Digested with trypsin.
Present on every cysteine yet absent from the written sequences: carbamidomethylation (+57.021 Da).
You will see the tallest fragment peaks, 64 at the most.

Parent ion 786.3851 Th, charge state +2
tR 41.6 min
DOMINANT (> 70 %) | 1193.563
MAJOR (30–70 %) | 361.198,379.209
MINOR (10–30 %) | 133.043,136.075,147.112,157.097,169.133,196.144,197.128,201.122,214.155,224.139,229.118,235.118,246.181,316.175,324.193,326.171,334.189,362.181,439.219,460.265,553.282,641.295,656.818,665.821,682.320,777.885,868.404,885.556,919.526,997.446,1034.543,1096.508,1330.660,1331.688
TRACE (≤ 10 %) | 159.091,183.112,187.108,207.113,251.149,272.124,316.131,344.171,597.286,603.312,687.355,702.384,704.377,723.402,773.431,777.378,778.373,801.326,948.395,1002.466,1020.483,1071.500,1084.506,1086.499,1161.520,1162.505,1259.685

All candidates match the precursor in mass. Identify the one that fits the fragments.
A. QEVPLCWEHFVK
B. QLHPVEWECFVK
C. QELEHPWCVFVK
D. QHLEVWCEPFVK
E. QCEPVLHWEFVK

Answer: B (QLHPVEWECFVK).

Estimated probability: 99%
Interpreted peaks: y9+ 1193.56, b3+ 379.21, b3-H2O+ 361.20, y1+ 147.11, internal VE 229.12, y7+ 997.45, y4+ 553.28, b3-NH3+ 362.18, internal VE-CO 201.12, internal PV 197.13, b2-H2O+ 224.14, y6+ 868.40, internal PVE 326.17, internal PVEWE 641.30, y8+ 1096.51, y10++ 665.82, internal PV-CO 169.13, p-NH3++ 777.89, internal HPV 334.19, y2+ 246.18, y5+ 682.32, a2+ 214.16, internal HP 235.12, y10-H2O++ 656.82, imm. C(cam) 133.04, internal PVEWEC 801.33, imm. W 159.09, b6-NH3+ 687.36, p-H2O++ 777.38, b8-NH3+ 1002.47, internal EW 316.13, b9-NH3+ 1162.51, internal LH 251.15, b6+ 704.38, b6-NH3++ 344.17, b9-H2O+ 1161.52, y9++ 597.29